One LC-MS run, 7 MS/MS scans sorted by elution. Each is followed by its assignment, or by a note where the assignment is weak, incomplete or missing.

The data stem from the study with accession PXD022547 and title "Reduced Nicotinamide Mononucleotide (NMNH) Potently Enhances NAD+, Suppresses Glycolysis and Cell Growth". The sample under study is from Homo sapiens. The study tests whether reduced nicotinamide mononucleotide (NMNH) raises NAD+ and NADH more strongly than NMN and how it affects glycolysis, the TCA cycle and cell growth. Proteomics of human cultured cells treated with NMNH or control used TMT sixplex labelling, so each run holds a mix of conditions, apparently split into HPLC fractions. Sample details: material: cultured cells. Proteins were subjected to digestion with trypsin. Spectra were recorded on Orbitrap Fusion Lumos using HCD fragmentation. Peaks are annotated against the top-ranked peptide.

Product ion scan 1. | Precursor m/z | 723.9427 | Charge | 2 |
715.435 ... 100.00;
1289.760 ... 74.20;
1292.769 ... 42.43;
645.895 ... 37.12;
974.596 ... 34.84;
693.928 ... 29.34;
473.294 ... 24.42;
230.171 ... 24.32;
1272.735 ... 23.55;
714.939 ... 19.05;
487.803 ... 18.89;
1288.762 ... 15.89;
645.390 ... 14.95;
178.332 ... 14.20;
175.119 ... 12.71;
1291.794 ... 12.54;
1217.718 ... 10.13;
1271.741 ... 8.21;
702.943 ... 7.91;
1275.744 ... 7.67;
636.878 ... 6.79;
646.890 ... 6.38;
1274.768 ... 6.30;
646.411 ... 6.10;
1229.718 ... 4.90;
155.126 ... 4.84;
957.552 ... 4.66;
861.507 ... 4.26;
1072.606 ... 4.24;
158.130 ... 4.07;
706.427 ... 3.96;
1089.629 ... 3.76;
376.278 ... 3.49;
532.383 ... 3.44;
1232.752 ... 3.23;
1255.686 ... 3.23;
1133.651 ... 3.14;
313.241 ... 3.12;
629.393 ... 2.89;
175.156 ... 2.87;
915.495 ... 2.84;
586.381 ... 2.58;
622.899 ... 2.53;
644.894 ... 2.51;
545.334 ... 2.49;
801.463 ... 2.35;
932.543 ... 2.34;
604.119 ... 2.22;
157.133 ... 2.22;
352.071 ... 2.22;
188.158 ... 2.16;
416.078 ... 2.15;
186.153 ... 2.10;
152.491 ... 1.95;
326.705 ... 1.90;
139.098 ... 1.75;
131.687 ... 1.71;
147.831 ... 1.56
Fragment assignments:
ion	m/z
y1	175.119
cleaved tag	230.171
b2	473.294
y6 2+	487.803
y2	532.383
b3	586.381
y3-NH3	629.393
b7 2+	636.878
y3	646.411
prec-H2O 2+	714.939
prec-NH3 2+	715.435
b5	801.463
y5	861.507
b6	915.495
y6-NH3	957.552
y6	974.596
y7-NH3	1072.606
y7	1089.629
First choice: (tmt)-KDISQNK(tmt)R (uncertain); else K(tmt)DISQNK(tmt)R (outside chance)
These differ only in where the modification sits.

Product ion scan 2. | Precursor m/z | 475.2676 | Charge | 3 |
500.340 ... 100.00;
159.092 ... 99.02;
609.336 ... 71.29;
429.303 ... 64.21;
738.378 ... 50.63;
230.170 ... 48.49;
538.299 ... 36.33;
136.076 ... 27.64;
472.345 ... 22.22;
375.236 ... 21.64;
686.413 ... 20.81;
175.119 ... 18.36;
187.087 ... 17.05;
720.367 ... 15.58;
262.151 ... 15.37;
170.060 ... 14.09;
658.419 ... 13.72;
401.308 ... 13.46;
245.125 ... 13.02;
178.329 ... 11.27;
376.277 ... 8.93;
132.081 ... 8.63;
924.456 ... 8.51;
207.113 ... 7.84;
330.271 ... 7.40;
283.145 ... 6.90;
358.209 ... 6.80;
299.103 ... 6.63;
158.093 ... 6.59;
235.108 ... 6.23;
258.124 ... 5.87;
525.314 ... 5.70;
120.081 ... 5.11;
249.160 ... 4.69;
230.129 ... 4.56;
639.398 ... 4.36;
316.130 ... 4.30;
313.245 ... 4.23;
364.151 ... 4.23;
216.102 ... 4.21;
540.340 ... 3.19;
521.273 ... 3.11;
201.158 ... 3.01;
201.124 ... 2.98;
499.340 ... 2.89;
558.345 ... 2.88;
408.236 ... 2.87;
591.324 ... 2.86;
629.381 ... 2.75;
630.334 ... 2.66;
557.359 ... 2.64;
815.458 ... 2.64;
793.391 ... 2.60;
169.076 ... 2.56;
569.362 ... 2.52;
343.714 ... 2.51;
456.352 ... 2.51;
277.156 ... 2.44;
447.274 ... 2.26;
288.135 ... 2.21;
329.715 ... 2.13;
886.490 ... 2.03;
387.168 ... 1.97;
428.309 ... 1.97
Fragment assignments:
ion	m/z
imm. Y	136.076
y1-NH3	158.093
imm. W	159.092
y1	175.119
int(LS)	201.124
int(AY-CO)	207.113
int(AW-CO)	230.129
cleaved tag	230.170
int(AY)	235.108
y2-NH3	245.125
int(YL-CO)	249.160
int(AW)	258.124
y2	262.151
int(YL)	277.156
int(WE-CO)	288.135
int(WE)	316.130
a1	330.271
b4 2+	343.714
y3-NH3	358.209
int(EAY)	364.151
y3	375.236
int(AWE)	387.168
a2	401.308
b5 2+	408.236
b2	429.303
a3	472.345
b3	500.340
y4-NH3	521.273
y4	538.299
y5-H2O	591.324
y5	609.336
b4	686.413
y6-H2O	720.367
y6	738.378
b5	815.458
y7	924.456
First choice: K(tmt)AAWEAYLSR (probable)
Modified residues: a TMT 6/10/11-plex tag on K1 | Elemental formula: C63[13C]4H103N16[15N]O17 | Cleavages seen: 8 of 9 | Protein: Uridine 5'-monophosphate synthase (UMPS, P11172)

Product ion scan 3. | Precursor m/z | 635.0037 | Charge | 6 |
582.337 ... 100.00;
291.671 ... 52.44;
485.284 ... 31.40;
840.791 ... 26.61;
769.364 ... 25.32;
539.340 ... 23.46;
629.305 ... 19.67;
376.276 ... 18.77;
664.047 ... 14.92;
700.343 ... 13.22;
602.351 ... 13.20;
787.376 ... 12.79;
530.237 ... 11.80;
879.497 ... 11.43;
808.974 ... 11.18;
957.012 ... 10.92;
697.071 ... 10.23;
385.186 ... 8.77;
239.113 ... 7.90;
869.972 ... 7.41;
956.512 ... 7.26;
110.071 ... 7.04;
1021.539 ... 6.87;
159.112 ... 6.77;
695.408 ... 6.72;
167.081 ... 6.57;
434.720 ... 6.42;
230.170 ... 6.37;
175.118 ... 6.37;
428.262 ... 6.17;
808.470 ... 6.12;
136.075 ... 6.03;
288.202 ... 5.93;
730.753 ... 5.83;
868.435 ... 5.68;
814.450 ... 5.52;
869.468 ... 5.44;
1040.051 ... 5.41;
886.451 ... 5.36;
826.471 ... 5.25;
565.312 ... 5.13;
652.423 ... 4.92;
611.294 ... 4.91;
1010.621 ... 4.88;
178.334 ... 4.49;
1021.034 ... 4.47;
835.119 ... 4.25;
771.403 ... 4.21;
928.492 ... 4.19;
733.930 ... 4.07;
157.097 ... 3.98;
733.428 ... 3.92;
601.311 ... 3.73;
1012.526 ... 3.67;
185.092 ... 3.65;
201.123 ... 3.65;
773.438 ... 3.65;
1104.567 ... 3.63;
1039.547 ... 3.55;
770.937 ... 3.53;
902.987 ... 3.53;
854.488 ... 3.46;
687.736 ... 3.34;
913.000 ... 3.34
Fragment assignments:
ion	m/z
imm. H	110.071
int(GV)	157.097
int(PS-H2O)	167.081
y1	175.118
int(PS)	185.092
int(SI)	201.123
cleaved tag	230.170
b2	239.113
y6 2+	291.671
b8-H2O 2+	385.186
y4	428.262
b9-H2O 2+	434.720
y5	485.284
b5	530.237
y6-NH3	565.312
y6	582.337
a6	601.311
b6-H2O	611.294
b6	629.305
b7	700.343
b8-H2O	769.364
b8	787.376
b9-H2O	868.435
y9	879.497
b9	886.451
First choice: HTFSGVASVESSSGEAFHVGK(tmt)TPIVGQPSIPGGPVR (probable)
Modified residues: a TMT 6/10/11-plex tag on K21 | Elemental formula: C166[13C]4H267N46[15N]O52 | Cleavages seen: 11 of 35 | Protein: Alpha-2-HS-glycoprotein (AHSG, P12763)

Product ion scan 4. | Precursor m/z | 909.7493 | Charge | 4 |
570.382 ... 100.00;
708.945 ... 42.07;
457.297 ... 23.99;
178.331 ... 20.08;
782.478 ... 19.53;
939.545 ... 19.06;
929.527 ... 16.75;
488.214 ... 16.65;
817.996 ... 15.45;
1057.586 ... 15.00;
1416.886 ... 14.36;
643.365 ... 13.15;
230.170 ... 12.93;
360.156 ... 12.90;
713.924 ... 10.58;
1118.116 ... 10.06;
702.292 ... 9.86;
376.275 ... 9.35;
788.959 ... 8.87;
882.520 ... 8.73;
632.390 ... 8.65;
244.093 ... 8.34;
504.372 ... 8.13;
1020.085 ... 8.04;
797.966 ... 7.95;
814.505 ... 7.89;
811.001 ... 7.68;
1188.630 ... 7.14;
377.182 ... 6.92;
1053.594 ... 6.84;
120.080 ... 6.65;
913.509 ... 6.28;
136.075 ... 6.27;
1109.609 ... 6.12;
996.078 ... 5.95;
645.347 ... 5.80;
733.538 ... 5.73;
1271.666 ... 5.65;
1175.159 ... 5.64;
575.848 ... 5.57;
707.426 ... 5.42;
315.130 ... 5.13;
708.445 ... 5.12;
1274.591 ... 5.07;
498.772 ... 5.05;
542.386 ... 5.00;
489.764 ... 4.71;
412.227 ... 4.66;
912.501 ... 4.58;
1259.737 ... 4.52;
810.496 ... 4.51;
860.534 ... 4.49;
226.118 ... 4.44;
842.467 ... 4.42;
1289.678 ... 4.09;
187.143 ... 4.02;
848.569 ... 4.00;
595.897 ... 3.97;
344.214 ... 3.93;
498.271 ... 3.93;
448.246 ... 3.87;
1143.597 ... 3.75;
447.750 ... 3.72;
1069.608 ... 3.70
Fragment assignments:
ion	m/z
imm. F	120.080
cleaved tag	230.170
y1	376.275
b4	643.365
y10 2+	810.496
y10 2+ iso1	811.001
b7	912.501
b7 iso1	913.509
First choice: (tmt)-AVENPTATEIQDVC(cam)SAVGLNVFLEK(tmt)NK(tmt) via the M+2 peak (outside chance); else (tmt)-AVENPTATEIQDVC(cam)SAVGLNVFLEK(tmt)N(deam)K(tmt) via the M+1 peak (outside chance); else (tmt)-AVENPTATEIQDVC(cam)SAVGLN(deam)VFLEK(tmt)NK(tmt) via the M+1 peak (outside chance)
Deamidation and a 13C precursor both add about 1 Da.

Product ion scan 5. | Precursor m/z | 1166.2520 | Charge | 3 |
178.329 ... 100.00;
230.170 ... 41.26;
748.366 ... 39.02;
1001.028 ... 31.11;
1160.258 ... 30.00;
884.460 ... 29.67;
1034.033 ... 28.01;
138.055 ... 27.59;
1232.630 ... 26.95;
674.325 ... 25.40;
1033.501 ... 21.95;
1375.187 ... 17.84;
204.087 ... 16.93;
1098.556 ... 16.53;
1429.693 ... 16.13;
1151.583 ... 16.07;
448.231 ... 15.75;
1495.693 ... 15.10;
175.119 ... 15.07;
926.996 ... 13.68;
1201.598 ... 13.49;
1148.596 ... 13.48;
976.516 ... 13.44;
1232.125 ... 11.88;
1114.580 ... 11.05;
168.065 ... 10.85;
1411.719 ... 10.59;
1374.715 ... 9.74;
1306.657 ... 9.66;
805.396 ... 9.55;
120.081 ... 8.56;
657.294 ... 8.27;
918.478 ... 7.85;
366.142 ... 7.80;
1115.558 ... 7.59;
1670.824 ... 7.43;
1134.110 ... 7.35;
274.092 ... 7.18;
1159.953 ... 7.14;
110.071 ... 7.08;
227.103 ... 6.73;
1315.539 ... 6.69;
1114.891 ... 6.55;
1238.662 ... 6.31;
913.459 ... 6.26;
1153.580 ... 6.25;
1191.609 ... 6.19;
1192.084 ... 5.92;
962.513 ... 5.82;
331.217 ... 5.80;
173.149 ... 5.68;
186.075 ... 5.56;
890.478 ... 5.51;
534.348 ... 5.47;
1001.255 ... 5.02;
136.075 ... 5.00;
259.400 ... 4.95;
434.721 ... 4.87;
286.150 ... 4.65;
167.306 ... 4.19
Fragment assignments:
ion	m/z
imm. F	120.081
y1	175.119
int(EP)	227.103
cleaved tag	230.170
b1	331.217
y3	448.231
y5-NH3	657.294
y5	674.325
b5	748.366
b6	805.396
y7	884.460
a7	890.478
b7	918.478
b13 2+	926.996
b14 2+	976.516
y15 2+	1001.028
b8	1033.501
b15 2+	1034.033
b16 2+	1098.556
prec-NH3 3+	1160.258
b18 2+	1191.609
y10	1201.598
y19 2+	1232.125
y19 2+ iso1	1232.630
b20 2+	1306.657
y22 2+	1374.715
b22 2+	1411.719
y12	1429.693
b12	1495.693
First choice: (tmt)-TSNTDGIDSFLDK(tmt)VDEVSTEPIPESWR via the M+1 peak (secure)
Modified residues: a TMT 6/10/11-plex tag on the N-terminus and a TMT 6/10/11-plex tag on K13 | Elemental formula: C147[13C]8H241N35[15N]2O54 | Cleavages seen: 16 of 26 | Protein: Long-chain fatty acid transport protein 2 (SLC27A2, O14975)

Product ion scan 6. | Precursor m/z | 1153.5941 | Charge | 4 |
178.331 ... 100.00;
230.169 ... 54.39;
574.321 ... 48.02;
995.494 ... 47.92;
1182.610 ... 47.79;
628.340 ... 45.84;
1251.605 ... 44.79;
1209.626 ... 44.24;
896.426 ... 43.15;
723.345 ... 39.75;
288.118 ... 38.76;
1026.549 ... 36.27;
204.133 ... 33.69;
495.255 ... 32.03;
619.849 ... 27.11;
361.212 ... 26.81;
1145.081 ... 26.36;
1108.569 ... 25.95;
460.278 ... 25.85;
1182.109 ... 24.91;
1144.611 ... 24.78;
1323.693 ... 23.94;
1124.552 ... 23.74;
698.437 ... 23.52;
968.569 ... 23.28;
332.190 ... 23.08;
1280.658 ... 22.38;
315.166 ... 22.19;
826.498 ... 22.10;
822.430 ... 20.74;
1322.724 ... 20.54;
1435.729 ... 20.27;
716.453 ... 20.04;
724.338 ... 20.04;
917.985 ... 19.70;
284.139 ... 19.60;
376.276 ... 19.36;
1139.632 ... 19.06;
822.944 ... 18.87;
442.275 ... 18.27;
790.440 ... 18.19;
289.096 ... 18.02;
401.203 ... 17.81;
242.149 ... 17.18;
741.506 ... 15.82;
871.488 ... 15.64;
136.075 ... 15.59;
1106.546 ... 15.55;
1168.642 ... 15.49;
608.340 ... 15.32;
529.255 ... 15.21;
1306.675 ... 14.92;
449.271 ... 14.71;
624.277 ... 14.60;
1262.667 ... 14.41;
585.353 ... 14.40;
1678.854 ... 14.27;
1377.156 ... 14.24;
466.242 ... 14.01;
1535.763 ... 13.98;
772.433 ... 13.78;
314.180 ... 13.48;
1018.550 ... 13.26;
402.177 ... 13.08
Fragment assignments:
ion	m/z
cleaved tag	230.169
y1	376.276
b3	585.353
b4	698.437
y12-CH4SO 2+	790.440
y12 2+	822.430
b5	826.498
b7	968.569
y18 2+	1124.552
b9	1139.632
First choice: (tmt)-QNLLQAAGNVGQASGELLQQIGESDTDPHFQDALM(ox)QLAK(tmt) via the M+1 peak (uncertain)

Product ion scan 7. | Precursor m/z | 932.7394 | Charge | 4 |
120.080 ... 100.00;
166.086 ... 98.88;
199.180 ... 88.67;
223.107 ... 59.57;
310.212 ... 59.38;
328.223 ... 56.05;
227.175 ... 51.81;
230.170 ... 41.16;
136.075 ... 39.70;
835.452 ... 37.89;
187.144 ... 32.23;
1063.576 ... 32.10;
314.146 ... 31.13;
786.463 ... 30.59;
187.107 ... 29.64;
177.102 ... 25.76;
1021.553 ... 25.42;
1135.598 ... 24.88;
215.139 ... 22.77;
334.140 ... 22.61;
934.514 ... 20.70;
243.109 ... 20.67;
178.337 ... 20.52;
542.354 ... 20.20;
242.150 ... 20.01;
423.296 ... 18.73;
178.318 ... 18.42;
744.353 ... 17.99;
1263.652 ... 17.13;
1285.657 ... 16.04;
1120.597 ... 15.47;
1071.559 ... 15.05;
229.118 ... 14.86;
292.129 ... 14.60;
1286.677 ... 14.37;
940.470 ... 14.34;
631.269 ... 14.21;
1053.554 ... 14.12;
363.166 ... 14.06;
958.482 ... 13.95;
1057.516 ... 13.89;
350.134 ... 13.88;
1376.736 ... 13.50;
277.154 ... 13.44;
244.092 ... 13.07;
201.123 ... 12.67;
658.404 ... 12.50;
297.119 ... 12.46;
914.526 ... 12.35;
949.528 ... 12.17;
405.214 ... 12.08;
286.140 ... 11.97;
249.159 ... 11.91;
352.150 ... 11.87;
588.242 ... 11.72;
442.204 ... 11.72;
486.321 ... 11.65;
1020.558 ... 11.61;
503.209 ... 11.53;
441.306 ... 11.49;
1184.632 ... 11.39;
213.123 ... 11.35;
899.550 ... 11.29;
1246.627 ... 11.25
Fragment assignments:
ion	m/z
imm. F	120.080
imm. Y	136.075
y1	166.086
int(SV)	187.107
int(IT-CO)	187.144
a2	199.180
int(VE-CO)	201.123
int(IT)	215.139
y2	223.107
b2	227.175
int(VE)	229.118
cleaved tag	230.170
int(QI)	242.150
int(QN)	243.109
int(QD)	244.092
int(YL-CO)	249.159
int(YL)	277.154
int(ADV)	286.140
int(QY)	292.129
b3-H2O	310.212
int(QNA)	314.146
b3	328.223
y3-H2O	334.140
int(YAD)	350.134
y3	352.150
int(AQY)	363.166
int(QYL)	405.214
b4-H2O	423.296
b4	441.306
int(QNAQ)	442.204
int(K(tmt)Q)	486.321
b5	542.354
int(NSVK(tmt))	658.404
b10-H2O	1053.554
b10	1071.559
y20-H2O 2+	1263.652
y9	1285.657
First choice: IITITGTQDQIQNAQYLLQNSVK(tmt)QYADVEGF (probable)
Modified residues: a TMT 6/10/11-plex tag on K23 | Elemental formula: C163[13C]4H264N41[15N]O54 | Cleavages seen: 9 of 30